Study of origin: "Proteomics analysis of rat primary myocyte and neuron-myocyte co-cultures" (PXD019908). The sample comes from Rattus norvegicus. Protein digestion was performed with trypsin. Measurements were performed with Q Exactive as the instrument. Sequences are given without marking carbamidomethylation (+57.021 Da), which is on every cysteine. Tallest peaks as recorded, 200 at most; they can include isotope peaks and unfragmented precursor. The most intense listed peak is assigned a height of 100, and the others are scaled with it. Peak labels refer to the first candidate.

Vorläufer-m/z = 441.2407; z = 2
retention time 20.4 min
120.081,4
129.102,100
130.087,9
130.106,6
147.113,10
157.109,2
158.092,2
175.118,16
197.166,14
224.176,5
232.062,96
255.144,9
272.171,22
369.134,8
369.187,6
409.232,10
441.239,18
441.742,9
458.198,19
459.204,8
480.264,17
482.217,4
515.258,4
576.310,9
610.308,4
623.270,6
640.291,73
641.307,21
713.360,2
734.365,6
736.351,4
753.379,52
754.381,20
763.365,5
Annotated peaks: 175.118 -> y1, 272.171 -> y2, 409.232 -> y3, 480.264 -> y4, 640.291 -> y5, 753.379 -> y6, 610.308 -> b5, 157.109 -> y1-H2O, 158.092 -> y1-NH3, 255.144 -> y2-NH3, 623.270 -> y5-NH3, 736.351 -> y6-NH3, 224.176 -> b2-H2O, 441.239 -> precursor++, 369.134 -> int CAH, 482.217 -> int LCAH, 441.742 -> precursor++ isotope, 754.381 -> y6 isotope
Best hit: KLCAHPR
Probability: 99%
PTMs: only the fixed ones; Formula: C37H64N14O9S; Monoisotopic mass: 880.4701 Da; Precursor error: -3.7 ppm; Share of listed intensity explained: 47%; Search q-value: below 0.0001; From protein: Testis expressed 264 (Tex264, A6I2V0); Position in protein: 163-169; Observed mass: 880.467 Da